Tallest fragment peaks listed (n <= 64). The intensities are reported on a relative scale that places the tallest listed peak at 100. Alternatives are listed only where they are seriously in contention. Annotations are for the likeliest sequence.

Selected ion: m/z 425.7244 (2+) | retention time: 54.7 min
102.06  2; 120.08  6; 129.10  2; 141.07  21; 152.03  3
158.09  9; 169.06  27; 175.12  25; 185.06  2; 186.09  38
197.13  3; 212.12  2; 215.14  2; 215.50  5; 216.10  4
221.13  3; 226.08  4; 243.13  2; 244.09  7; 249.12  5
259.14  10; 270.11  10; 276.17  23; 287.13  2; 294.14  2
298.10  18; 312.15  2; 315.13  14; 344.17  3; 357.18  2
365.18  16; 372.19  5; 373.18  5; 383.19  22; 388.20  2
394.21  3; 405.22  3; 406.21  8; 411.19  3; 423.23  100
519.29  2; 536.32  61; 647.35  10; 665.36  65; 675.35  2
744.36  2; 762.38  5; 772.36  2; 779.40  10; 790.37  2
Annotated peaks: 175.12 y1 +R; 276.17 y2 +T; 423.23 y3 +F; 536.32 y4 +L; 665.36 y5 +E; 779.40 y6 +N; 186.09 b2 +AN; 315.13 b3 +E; 259.14 y2-NH3; 405.22 y3-H2O; 406.21 y3-NH3; 519.29 y4-NH3; 647.35 y5-H2O; 762.38 y6-NH3; 169.06 b2-NH3; 298.10 b3-NH3; 411.19 b4-NH3; 158.09 a2; 287.13 a3; 215.14 internal EL-CO; 216.10 internal NE-CO; 221.13 internal FT-CO; 226.08 internal NE-H2O; 243.13 internal EL; 244.09 internal NE; 249.12 internal FT; 357.18 internal NEL; 102.06 Imm-E; 120.08 Imm-F
Proposed peptides:
* ANELFTR: 0.99
PTMs: none; Error: -0.3 ppm; Matched intensity: 80%; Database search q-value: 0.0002; From protein: ATP-citrate synthase (ATP-citrate (Pro-S-)-lyase) (NAMH_0714, B9L917); Residues: 2-8

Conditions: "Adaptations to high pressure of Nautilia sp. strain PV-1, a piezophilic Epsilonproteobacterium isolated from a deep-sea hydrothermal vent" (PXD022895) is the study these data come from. The sample originates from Nautilia sp. PV-1. Sample conditions: strain: PV-1; material: cells; genome: NZ_CP026530. The digesting enzyme was trypsin. For these measurements the instrument was Q Exactive HF.